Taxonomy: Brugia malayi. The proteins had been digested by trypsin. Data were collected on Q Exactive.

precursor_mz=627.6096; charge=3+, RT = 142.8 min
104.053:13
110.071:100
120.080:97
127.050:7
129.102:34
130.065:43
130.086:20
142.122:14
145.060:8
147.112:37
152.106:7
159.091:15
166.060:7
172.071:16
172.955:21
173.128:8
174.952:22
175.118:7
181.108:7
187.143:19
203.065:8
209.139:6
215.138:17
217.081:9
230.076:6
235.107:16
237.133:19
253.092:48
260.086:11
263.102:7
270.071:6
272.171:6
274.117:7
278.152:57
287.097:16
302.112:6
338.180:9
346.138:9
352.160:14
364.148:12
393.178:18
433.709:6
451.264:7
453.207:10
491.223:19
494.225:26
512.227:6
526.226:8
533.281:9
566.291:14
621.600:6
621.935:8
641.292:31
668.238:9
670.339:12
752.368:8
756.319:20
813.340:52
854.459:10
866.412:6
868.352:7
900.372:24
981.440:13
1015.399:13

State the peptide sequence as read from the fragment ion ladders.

Precursor record: m/z 627.6096 | charge 3+ | neutral mass 1879.807 Da.

Series: y; read from: C-terminus; start: water plus a proton (19.018):
y1 147.112: +128.094 = K
y2 278.152: +131.040 = M
y3 393.178: +115.026 = D
y4 494.225: +101.047 = T
y5 641.292: +147.067 = F
y6 756.319: +115.027 = D
y7 813.340: +57.021 = G
y8 900.372: +87.032 = S
y9 1015.399: +115.027 = D
From the last y ion up to MH+: 865.42 = an open gap

Stepping through the b ions from the N-terminus, beginning from a proton (1.007):
b2 215.138: +214.131 = a gap that could be L/I + T
b4 451.264: +236.126 = a gap that could be H + V
b5 566.291: +115.027 = D
b6 752.368: +186.077 = W
b7 866.412: +114.044 = N
b8 981.440: +115.028 = D

What the steps support is <gap 214.131><gap 236.126>DWNDSGDFTDMK; they leave the rest open.

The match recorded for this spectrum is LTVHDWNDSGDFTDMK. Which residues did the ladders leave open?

214.131: LT, 214.132 by calculation
236.126: VH, 236.127 by calculation
Whole peptide: calculated 1879.805 Da, measured 1879.807.

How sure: 0.99
Assignments: 104.053 (imm(M)); 110.071 (imm(H)); 120.080 (imm(F)); 127.050 (internal-SG-H2O); 129.102 (y1-H2O); 130.086 (y1-NH3); 145.060 (internal-SG); 147.112 (y1); 159.091 (imm(W)); 187.143 (a2); 203.065 (internal-DS); 209.139 (internal-VH-CO); 215.138 (b2); 217.081 (internal-TD); 230.076 (internal-ND); 235.107 (internal-DF-CO); 237.133 (internal-VH); 253.092 (internal-HD); 260.086 (internal-DSG); 263.102 (internal-DF); 274.117 (internal-DW-CO); 278.152 (y2); 302.112 (internal-DW); 338.180 (internal-TVH); 346.138 (internal-DFT-H2O); 352.160 (internal-VHD); 364.148 (internal-DFT); 393.178 (y3); 433.709 (b7²⁺); 451.264 (b4); 453.207 (internal-TVHD); 491.223 (b8²⁺); 494.225 (y4); 526.226 (b9-NH3²⁺); 566.291 (b5); 621.600 (prec-H2O³⁺); 621.935 (prec-NH3³⁺); 641.292 (y5); 752.368 (b6); 756.319 (y6); 813.340 (y7); 866.412 (b7); 900.372 (y8); 981.440 (b8); 1015.399 (y9)